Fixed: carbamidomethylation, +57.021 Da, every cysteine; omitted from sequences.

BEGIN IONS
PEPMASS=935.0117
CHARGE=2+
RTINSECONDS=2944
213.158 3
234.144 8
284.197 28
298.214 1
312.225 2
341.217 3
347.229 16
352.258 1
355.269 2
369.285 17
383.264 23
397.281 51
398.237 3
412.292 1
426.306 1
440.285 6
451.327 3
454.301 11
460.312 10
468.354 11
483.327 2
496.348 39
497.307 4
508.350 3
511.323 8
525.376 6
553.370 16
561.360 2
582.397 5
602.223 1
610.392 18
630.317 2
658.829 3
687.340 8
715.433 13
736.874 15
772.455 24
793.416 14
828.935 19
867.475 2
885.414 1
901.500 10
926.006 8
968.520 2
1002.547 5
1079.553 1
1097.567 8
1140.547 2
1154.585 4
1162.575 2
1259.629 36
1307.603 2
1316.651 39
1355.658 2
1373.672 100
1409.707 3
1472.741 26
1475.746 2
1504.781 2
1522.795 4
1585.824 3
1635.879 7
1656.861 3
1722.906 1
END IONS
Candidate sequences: {"IVALVGGPCTEGPGTIISK": "99%"}
Modifications: only the fixed ones | Chemical formula: C82H141N21O26S | Precursor error: +0.6 ppm | Matched intensity: 92% | Cleavages seen: 16 of 18 | Residues whose order the peaks leave open: I1-V2, P13-G14
Annotation: 234.144 -> y2, 347.229 -> y3, 460.312 -> y4, 561.360 -> y5, 715.433 -> y7, 772.455 -> y8, 901.500 -> y9, 1002.547 -> y10, 1162.575 -> y11, 1259.629 -> y12, 630.317 -> y12^2, 1316.651 -> y13, 658.829 -> y13^2, 1373.672 -> y14, 687.340 -> y14^2, 1472.741 -> y15, 736.874 -> y15^2, 1585.824 -> y16, 793.416 -> y16^2, 1656.861 -> y17, 828.935 -> y17^2, 213.158 -> b2, 284.197 -> b3, 397.281 -> b4, 496.348 -> b5, 553.370 -> b6, 610.392 -> b7, 867.475 -> b9, 968.520 -> b10, 1097.567 -> b11, 1154.585 -> b12, 1409.707 -> b15, 1522.795 -> b16, 1635.879 -> b17, 1722.906 -> b18, 1355.658 -> y14-H2O, 1079.553 -> b11-H2O, 1504.781 -> b16-H2O, 369.285 -> a4, 468.354 -> a5, 525.376 -> a6, 582.397 -> a7, 926.006 -> parent-H2O^2, 341.217 -> ALVG internal, 383.264 -> VALV internal

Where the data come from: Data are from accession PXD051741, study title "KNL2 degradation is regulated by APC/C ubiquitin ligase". The biological material was derived from Arabidopsis thaliana. GS-tagged KNL2 was affinity-purified on IgG magnetic beads from PSB-D cell extracts, separated by SDS-PAGE, and the gel lanes were sliced and digested in-gel with trypsin. Peptides were run on a C18 nanoLC coupled to a maXis plus UHR-QTOF with DDA and CID. Protein cleavage by trypsin. The mass spectrometer used for acquisition was maXis.